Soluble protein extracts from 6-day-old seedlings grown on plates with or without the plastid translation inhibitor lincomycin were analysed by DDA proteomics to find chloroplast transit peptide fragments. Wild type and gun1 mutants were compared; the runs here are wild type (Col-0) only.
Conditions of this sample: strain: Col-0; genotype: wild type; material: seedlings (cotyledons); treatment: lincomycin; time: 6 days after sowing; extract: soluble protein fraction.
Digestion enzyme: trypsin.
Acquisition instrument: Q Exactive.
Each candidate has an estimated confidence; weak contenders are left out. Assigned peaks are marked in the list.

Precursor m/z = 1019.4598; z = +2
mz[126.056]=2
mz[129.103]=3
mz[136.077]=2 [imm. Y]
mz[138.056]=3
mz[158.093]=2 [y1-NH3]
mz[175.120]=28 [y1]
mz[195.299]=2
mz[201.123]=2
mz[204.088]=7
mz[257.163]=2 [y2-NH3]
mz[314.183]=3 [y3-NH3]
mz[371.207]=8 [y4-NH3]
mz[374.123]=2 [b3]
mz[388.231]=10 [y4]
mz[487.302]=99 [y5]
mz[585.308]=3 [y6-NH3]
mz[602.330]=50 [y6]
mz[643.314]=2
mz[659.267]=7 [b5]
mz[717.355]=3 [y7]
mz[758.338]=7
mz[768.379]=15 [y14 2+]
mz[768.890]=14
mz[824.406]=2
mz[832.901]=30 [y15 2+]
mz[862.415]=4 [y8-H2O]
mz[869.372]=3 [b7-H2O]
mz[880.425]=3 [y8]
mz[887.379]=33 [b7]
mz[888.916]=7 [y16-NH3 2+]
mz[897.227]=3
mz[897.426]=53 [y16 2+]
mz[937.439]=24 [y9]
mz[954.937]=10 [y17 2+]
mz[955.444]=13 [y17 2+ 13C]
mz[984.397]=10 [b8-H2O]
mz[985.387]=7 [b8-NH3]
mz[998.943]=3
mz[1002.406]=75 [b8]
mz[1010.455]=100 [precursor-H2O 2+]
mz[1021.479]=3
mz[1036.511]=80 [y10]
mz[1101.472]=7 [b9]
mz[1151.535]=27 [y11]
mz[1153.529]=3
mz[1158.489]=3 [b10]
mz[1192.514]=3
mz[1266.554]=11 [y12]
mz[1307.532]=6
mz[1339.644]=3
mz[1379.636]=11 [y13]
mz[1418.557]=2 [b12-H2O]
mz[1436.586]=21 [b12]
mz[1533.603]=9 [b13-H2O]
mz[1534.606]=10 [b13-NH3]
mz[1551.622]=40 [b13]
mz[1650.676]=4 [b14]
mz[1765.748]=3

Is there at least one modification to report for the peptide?
Negative.

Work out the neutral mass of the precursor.
2036.905 Da, from (m/z − 1.00728) × 2.

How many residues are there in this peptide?
18 residues long.

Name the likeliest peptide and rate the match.
- EDEERLDDVGYDDVGGVR 99%

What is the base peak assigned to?
Peak at m/z 1010.455, assigned precursor-H2O 2+: the whole peptide after loss of water.

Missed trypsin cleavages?
The chain stayed uncut after R5, which makes 1.

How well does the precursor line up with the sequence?
Calculated m/z 1019.4534 implies an error of +6.2 ppm.

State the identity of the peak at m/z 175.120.
Identity of m/z 175.120: y1 - the last residue (R), charge 1+.